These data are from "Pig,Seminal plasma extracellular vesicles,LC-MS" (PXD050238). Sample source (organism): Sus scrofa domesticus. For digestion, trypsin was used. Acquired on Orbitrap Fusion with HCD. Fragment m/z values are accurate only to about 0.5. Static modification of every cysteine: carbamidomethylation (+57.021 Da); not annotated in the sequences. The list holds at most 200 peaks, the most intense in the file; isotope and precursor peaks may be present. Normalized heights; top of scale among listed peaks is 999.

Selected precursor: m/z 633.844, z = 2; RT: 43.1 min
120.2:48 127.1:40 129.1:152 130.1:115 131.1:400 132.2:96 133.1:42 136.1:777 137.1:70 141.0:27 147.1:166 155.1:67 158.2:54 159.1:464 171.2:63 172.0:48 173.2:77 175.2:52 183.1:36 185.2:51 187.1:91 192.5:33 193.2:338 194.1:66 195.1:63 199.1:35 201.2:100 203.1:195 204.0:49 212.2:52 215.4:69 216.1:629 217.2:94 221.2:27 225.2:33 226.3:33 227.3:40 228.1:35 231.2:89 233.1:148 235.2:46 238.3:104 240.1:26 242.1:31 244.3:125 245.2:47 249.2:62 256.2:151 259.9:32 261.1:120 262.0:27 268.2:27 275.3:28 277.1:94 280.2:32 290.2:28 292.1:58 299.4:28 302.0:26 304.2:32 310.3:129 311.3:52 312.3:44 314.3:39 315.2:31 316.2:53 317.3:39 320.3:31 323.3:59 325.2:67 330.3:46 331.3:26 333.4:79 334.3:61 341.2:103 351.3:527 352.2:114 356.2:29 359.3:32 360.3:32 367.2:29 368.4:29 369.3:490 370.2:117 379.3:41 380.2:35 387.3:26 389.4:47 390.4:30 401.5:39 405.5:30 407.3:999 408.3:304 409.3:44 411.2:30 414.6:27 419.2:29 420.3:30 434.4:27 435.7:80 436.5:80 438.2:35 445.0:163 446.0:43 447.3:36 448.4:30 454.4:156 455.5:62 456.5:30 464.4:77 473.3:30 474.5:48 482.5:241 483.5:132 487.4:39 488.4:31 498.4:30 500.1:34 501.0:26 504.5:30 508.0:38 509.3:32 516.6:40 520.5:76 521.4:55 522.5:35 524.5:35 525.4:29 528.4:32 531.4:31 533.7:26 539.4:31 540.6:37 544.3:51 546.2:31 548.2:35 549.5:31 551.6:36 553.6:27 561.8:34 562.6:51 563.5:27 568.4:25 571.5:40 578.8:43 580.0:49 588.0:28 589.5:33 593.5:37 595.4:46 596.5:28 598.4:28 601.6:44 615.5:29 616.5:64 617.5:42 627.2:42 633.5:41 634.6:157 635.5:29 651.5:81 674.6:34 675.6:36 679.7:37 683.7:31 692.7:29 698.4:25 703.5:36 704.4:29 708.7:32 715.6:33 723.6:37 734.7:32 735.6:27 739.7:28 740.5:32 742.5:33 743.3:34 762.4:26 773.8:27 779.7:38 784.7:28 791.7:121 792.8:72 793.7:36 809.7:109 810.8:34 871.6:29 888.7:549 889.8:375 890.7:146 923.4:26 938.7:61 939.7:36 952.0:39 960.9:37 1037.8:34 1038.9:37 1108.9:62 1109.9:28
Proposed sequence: SAGYPGTLIPYK (prob. 99%)
Share of listed intensity explained: 38%
Bonds covered: 8 of 11
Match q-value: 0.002
Precursor neutral mass: 1265.673 Da
Peak assignments:
129.1 y1-H2O
131.1 a2
136.1 imm. Y
147.1 y1
159.1 b2
216.1 b3
310.3 y2
351.3 a4
379.3 b4
407.3 y3
408.3 y3 isotope
445.0 y8++
520.5 y4
791.7 y7
792.8 y7 isotope
888.7 y8
889.8 y8 isotope